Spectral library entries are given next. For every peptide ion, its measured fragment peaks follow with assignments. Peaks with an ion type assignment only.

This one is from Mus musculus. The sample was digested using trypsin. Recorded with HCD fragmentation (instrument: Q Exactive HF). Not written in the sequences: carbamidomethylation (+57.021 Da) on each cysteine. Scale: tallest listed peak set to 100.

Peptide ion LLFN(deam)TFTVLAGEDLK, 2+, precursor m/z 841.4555
120.080  100 <F immonium>
129.066  3 <int. AG>
129.102  30 <y1-H2O>
130.086  12 <y1-NH3>
147.112  24 <y1>
173.128  8 <int. TV-CO>
185.128  4 <int. LA>
189.086  6 <int. N(deam)T-CO>
199.180  81 <a2>
201.122  15 <int. TV>
217.081  6 <int. N(deam)T>
227.174  61 <b2>
229.117  9 <int. DL>
233.164  9 <int. LF-CO>
235.106  3 <int. FN(deam)-CO>
242.148  4 <int. LAG>
249.122  4 <int. TF>
260.196  13 <y2>
261.157  6 <int. LF>
263.101  8 <int. FN(deam)>
346.138  13 <int. FN(deam)T-H2O>
364.149  11 <int. FN(deam)T>
374.242  3 <b3>
375.222  7 <y3>
415.181  4 <int. GEDL>
504.269  4 <y4>
561.286  28 <y5>
632.323  32 <y6>
719.372  5 <b6-H2O>
728.373  6 <y13²⁺>
745.407  42 <y7>
844.475  21 <y8>
945.523  28 <y9>
1092.590  33 <y10>
1193.638  13 <y11>
1308.663  36 <y12>
1455.732  22 <y13>
Certainty: high

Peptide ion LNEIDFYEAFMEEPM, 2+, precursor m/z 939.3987
120.080  15 <F immonium>
136.075  10 <Y immonium>
150.058  9 <y1>
200.138  2 <a2>
201.086  1 <int. EA>
201.123  2 <int. ID-CO>
211.106  1 <b2-NH3>
215.138  2 <int. EI-CO>
216.097  2 <int. NE-CO>
219.112  1 <int. AF>
226.081  1 <int. NE-H2O>
228.133  8 <b2>
229.117  2 <int. ID>
233.094  2 <int. ME-CO>
241.081  2 <int. EE-H2O>
243.132  2 <int. EI>
244.091  5 <int. NE>
247.110  100 <y2>
251.120  2 <int. FM-CO>
259.090  4 <int. EE>
261.089  5 <int. ME>
263.101  1 <int. DF>
279.115  2 <int. FM>
293.113  2 <int. YE>
339.166  2 <b3-H2O>
348.154  1 <int. EAF>
357.175  10 <b3>
358.141  2 <y3-H2O>
364.149  3 <int. YEA>
376.186  1 <int. IDF>
390.132  4 <int. MEE>
408.156  2 <int. FME>
426.163  2 <int. DFY>
440.179  1 <int. FYE>
470.255  1 <b4>
472.202  2 <int. NEID>
479.192  2 <int. EAFM>
511.216  1 <int. FYEA>
537.197  2 <int. FMEE>
555.204  2 <int. DFYE>
567.272  2 <b5-H2O>
585.284  2 <b5>
895.410  1 <b7>
1095.493  3 <b9>
1242.550  2 <b10>
Certainty: high

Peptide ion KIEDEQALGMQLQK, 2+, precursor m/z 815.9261
129.102  100 <y1-H2O>
130.086  10 <y1-NH3>
147.112  19 <y1>
189.068  4 <int. GM>
214.190  6 <a2>
215.138  3 <int. IE-CO>
224.174  5 <b2-H2O>
225.122  2 <int. IE-H2O>
225.158  3 <b2-NH3>
242.148  10 <int. QL>
242.185  11 <b2>
243.132  3 <int. IE>
245.075  3 <int. ED>
257.159  15 <y2-H2O>
258.143  23 <y2-NH3>
260.105  3 <int. MQ>
275.169  19 <y2>
317.126  9 <int. GMQ>
343.231  2 <a3>
353.217  8 <b3-H2O>
358.159  3 <int. IED>
370.206  3 <int. QLQ>
371.227  12 <b3>
373.134  3 <int. DEQ>
374.116  3 <int. EDE>
388.254  21 <y3>
430.210  6 <int. LGMQ>
444.172  3 <int. DEQA>
468.244  3 <b4-H2O>
486.253  16 <b4>
492.752  4 <b9²⁺>
498.304  4 <y4-H2O>
499.285  6 <y4-NH3>
501.246  3 <int. MQLQ>
502.174  2 <int. EDEQ>
516.312  20 <y4>
587.301  2 <a5>
597.289  5 <b5-H2O>
615.302  4 <b5>
647.353  7 <y5>
704.373  39 <y6>
726.328  3 <b6-NH3>
743.357  6 <b6>
796.385  2 <b7-H2O>
797.368  3 <b7-NH3>
800.429  2 <y7-NH3>
806.918  5 <precursor-H2O²⁺>
807.414  13 <precursor-NH3²⁺>
871.466  2 <y8-NH3>
888.493  21 <y8>
899.481  4 <a8>
909.468  2 <b8-H2O>
910.451  3 <b8-NH3>
927.474  20 <b8>
984.497  16 <b9>
999.524  8 <y9-NH3>
1016.551  10 <y9>
1115.535  15 <b10>
1127.587  2 <y10-H2O>
1145.591  12 <y10>
1225.588  3 <b11-H2O>
1226.571  3 <b11-NH3>
1243.594  17 <b11>
1260.620  14 <y11>
1356.677  10 <b12>
1371.647  5 <y12-H2O>
1372.643  6 <y12-NH3>
1389.661  31 <y12>
1484.739  4 <b13>
1485.734  4 <b13 isotope>
1502.746  11 <y13>
Certainty: high